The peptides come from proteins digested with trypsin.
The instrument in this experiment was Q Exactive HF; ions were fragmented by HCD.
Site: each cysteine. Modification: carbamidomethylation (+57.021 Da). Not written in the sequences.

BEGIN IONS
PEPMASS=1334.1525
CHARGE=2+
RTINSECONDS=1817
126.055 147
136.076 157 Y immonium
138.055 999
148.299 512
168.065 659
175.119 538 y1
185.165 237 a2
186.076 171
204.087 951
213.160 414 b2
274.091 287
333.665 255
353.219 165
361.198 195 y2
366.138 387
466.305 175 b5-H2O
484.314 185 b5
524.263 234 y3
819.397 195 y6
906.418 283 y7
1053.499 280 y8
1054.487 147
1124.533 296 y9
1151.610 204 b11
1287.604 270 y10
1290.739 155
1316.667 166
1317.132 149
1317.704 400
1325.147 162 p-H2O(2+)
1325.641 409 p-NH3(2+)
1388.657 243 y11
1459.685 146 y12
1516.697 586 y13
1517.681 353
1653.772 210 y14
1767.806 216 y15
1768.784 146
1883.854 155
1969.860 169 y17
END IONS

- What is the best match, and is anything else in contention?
  LVLSALTSDNHGATYAFSGTHYWR
Reliability: near certain, 99%

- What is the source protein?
  Hemopexin (HPX, P02790), residues 261 to 284.

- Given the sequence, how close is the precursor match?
  Calculated m/z 1334.1512 implies an error of +1.0 ppm.

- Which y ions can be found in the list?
  y1, y2, y3, y6, y7, y8, y9, y10, y11, y12, y13, y14, y15 and y17.

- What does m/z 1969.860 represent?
  The signal at m/z 1969.860 is annotated y17: the last 17 residues (SDNHGATYAFSGTHYWR), charge 1+.